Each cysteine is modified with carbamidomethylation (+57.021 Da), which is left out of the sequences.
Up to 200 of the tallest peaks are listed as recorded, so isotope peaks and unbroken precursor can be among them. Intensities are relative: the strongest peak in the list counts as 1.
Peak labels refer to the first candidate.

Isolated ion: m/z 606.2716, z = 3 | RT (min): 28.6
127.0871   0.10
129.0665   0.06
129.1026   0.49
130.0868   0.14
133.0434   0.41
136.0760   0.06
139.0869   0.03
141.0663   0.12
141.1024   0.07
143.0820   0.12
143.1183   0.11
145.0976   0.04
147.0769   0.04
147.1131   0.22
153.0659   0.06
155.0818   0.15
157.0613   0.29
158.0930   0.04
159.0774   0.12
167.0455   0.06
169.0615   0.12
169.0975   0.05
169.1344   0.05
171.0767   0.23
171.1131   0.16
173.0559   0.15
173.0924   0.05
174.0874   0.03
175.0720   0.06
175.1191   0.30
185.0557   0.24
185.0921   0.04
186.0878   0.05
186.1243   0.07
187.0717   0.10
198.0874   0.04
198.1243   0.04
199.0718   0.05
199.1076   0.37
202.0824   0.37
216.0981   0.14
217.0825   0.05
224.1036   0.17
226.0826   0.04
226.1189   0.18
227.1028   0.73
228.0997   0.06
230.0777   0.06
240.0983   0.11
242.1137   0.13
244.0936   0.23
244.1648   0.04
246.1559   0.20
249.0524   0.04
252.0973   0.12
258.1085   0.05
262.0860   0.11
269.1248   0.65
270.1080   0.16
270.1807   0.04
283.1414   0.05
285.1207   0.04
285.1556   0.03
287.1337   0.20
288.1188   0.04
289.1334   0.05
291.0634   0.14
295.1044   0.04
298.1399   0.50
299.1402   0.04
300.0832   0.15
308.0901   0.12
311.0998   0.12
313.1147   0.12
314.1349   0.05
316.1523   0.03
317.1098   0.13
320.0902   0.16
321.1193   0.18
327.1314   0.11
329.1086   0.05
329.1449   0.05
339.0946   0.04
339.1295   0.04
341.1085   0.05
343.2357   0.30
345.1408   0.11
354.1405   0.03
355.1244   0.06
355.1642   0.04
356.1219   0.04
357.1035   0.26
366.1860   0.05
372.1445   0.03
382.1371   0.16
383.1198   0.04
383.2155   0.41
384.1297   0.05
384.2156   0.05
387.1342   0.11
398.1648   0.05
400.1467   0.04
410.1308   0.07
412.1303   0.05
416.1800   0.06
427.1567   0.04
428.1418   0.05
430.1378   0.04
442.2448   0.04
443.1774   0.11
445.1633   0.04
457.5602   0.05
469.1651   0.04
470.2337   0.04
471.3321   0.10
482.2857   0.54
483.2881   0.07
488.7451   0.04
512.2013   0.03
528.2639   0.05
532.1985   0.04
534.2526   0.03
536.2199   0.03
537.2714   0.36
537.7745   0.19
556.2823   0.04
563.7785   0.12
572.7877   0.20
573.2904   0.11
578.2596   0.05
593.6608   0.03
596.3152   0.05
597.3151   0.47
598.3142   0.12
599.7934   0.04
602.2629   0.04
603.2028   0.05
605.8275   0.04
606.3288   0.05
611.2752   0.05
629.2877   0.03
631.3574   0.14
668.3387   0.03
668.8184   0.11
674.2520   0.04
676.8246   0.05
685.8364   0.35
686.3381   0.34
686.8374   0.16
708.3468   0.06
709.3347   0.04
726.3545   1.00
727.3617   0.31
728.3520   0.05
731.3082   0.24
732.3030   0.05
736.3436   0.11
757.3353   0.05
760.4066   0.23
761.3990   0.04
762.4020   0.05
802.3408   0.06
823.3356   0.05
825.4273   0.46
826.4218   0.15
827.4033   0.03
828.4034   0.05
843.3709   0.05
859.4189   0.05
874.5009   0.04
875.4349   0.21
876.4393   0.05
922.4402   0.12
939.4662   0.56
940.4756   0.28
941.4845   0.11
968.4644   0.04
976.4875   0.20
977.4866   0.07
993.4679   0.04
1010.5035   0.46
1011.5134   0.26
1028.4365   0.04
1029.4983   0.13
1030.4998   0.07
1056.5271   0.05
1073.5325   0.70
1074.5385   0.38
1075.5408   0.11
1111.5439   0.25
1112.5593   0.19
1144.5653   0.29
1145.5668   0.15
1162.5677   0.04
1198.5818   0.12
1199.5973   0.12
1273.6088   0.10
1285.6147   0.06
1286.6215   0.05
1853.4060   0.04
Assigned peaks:
y1: 175.1191
y2: 246.1559
y3: 383.2155
y4: 482.2857
y5: 597.3151
y6: 726.3545
y7: 825.4273
y8: 939.4662
y8²⁺: 470.2337
y9: 1010.5035
y10: 1111.5439
y10²⁺: 556.2823
y11: 1198.5818
y11²⁺: 599.7934
y12: 1285.6147
b2: 202.0824
b3: 317.1098
b6: 532.1985
y1-NH3: 158.0930
y3-NH3: 366.1860
y6-H2O: 708.3468
y6-NH3: 709.3347
y6-NH3²⁺: 355.1642
y8-NH3: 922.4402
y9-NH3: 993.4679
b2-NH3: 185.0557
b3-NH3: 300.0832
b4-H2O: 356.1219
b4-NH3: 357.1035
b5-H2O: 427.1567
b5-NH3: 428.1418
a2: 174.0874
int(GAS-H2O): 198.0874
int(GAS): 216.0981
int(DGA): 244.0936
int(TAN-H2O): 269.1248
int(ANV): 285.1556
int(TAN): 287.1337
y3+i: 384.2156
y4+i: 483.2881
y5+i: 598.3142
y6+i: 727.3617
y8+i: 940.4756
y8+2i: 941.4845
y9+i: 1011.5134
y12+i: 1286.6215
Possible identities:
1. SNDGASSSTANVEDVHAR (almost certain, 99%)
Modifications: none
Share of listed intensity explained: 35%
From protein: 17S U2 SnRNP complex component HTATSF1 (HTATSF1, O43719)
Taxon: Homo sapiens
Precursor neutral mass: 1815.793 Da
Order not fixed by the main ion series: S1-N2, G4-S6

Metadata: The material is from Homo sapiens. Conditions of this sample: material: colon mucosa biopsy (sigmoid); clinical group: ulcerative colitis (non-inflamed tissue); method: nanoLC C18, Q Exactive Plus, positive DDA, label-free. The method of fragmentation was HCD.